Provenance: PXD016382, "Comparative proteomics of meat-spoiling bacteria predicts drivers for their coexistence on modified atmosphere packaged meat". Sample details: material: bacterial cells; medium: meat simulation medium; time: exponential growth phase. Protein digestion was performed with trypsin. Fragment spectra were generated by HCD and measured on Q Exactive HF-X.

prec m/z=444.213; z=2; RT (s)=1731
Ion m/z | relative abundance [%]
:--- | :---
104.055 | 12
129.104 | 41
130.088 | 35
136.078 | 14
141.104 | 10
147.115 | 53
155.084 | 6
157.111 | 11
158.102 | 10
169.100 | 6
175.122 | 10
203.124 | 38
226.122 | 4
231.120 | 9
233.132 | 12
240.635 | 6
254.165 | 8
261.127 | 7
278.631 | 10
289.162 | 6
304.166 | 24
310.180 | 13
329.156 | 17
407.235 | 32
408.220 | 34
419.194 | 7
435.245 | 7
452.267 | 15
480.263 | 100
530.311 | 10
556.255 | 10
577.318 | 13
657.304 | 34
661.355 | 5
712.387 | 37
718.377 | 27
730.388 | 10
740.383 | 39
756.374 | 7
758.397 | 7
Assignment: MVTHDER
Assignment confidence: 99%
Not ruled out: nothing close
Calculated monoisotopic mass: 886.3967 Da
Cleavage: one end was not made by the enzyme
Explained peaks:
104.055,imm. M
157.111,y1-H2O
175.122,y1
203.124,a2
231.120,b2
278.631,y4++
304.166,y2
329.156,y5++
419.194,y3
556.255,y4
657.304,y5
756.374,y6